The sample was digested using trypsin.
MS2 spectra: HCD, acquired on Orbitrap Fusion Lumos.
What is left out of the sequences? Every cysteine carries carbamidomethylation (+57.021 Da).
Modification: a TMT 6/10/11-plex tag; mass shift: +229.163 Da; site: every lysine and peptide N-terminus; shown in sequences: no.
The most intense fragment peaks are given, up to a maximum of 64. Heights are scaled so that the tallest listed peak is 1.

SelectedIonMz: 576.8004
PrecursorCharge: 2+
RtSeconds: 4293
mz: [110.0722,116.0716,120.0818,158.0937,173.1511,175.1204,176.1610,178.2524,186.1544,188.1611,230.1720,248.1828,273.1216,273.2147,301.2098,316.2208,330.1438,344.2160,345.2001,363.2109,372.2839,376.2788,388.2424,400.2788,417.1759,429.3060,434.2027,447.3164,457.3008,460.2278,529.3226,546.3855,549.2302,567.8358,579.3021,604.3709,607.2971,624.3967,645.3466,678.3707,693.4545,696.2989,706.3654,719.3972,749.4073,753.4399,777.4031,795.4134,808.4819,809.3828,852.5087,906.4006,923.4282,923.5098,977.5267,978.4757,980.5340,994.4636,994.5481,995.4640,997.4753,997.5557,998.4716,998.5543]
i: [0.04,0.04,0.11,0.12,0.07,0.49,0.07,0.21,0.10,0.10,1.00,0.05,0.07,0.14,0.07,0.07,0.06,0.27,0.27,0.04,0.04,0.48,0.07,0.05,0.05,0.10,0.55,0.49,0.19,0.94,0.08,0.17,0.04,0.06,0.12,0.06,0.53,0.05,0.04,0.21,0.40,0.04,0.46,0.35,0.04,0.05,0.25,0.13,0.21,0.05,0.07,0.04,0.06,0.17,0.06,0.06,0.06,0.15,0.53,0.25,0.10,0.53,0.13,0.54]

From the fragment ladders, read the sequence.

Precursor at m/z 576.8004 and 2+, hence neutral mass 1151.586 Da.

Series: y; read from: C-terminus; start: water plus a proton (19.018):
y1 175.1204: +156.1026 = R
y? 434.2027: +259.0823 = possibly C(+57.02) + V, or M + Q (order not shown)
y? 549.2302: +115.0275 = D
y? 696.2989: +147.0687 = F
y? 809.3828: +113.0839 = L/I
From the last y ion to the intact peptide (MH+): 343.21 = N with the terminal +229.16

The b series is read from the N-terminus and starts from a proton (1.007):
b1 344.2160: +343.2087 = N with the terminal +229.16
b2 457.3008: +113.0848 = L/I
b3 604.3709: +147.0701 = F
b4 719.3972: +115.0263 = D
b? 978.4757: +259.0785 = residues left unassigned
Taking water and the last b ion from MH+ leaves 156.11 = R

So far the sequence reads NLFD<gap 259.0785>R, with masses in place of the unread parts. Read L as L or I.

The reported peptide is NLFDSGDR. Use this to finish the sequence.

SGD accounts for the 259.0785 gap (calc. 259.080).
The peptide's calculated mass is 1151.577 Da.

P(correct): 99%
Matched peaks:
| m/z | ion |
|---|---|
| 230.17 | intact tag |
| 434.20 | y4 |
| 175.12 | y1 |
| 719.40 | b4 |
| 344.22 | b1 |
| 457.30 | b2 |
| 158.09 | y1-17 |
| 120.08 | Imm-F |
| 429.31 | a2 |
| 316.22 | a1 |
| 273.12 | y2-17 |
| 604.37 | b3 |
| 978.48 | b7 |
| 330.14 | y3-17 |
| 809.38 | y7 |
| 417.18 | y4-17 |
| 549.23 | y5 |
| 696.30 | y6 |